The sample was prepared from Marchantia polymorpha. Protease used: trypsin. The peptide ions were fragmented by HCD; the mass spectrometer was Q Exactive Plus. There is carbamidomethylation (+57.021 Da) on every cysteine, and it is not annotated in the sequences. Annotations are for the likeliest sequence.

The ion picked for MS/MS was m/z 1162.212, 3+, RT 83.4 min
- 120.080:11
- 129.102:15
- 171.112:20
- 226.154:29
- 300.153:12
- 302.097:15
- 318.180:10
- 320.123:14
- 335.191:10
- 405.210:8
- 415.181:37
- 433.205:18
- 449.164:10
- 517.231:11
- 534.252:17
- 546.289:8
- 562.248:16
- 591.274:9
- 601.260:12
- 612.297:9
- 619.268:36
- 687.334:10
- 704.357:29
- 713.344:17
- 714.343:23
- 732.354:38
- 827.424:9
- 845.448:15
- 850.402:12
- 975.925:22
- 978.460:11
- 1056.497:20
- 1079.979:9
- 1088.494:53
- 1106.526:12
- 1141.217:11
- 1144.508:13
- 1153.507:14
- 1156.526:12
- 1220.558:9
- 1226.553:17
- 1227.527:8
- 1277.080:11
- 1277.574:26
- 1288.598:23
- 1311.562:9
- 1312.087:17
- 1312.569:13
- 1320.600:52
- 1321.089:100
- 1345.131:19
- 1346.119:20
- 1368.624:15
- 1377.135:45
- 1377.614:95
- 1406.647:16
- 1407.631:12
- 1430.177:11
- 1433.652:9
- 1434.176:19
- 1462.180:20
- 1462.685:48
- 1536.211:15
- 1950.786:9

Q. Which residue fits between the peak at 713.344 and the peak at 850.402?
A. A residue mass of 137.059, that of histidine (H), matches the observed gap of 137.058.

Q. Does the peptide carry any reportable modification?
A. Yes. Reportable: oxidation on M16.

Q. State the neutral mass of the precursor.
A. Using (m/z − 1.00728) × 3, the mass is 3483.614 Da.

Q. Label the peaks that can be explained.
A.
120.080  immonium F
129.102  y1-H2O
171.112  b2
226.154  internal PK
300.153  b3
302.097  internal GED
318.180  internal FGI
320.123  internal DFG
335.191  y3
415.181  b4
433.205  internal DFGI
449.164  internal GEDF
534.252  a5
562.248  b5
591.274  a6
601.260  b6-H2O
612.297  y5
619.268  b6
704.357  a7
713.344  y6
714.343  b7-H2O
732.354  b7
827.424  b8-H2O
845.448  b8
850.402  y7
975.925  y18++
978.460  y9
1056.497  y20-CH4SO++
1079.979  y20-NH3++
1088.494  y20++
1106.526  y11
1144.508  y21-NH3++
1156.526  prec-NH3+++
1220.558  y12
1226.553  y22++
1277.080  y23++
1277.574  y23++ isotope
1311.562  y24-H2O++
1312.087  y24-NH3++
1320.600  y24++
1345.131  y25-CH4SO++
1368.624  y25-NH3++
1377.135  y25++
1377.614  b26-H2O++
1406.647  y13
1430.177  y27-CH4SO++
1433.652  y26++
1462.180  y27++
1462.685  y27++ isotope

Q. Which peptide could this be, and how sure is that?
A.
  LGEDFGIISTFEPKPM[+15.9949]QGDWNGAGAHTNYSTK [99%]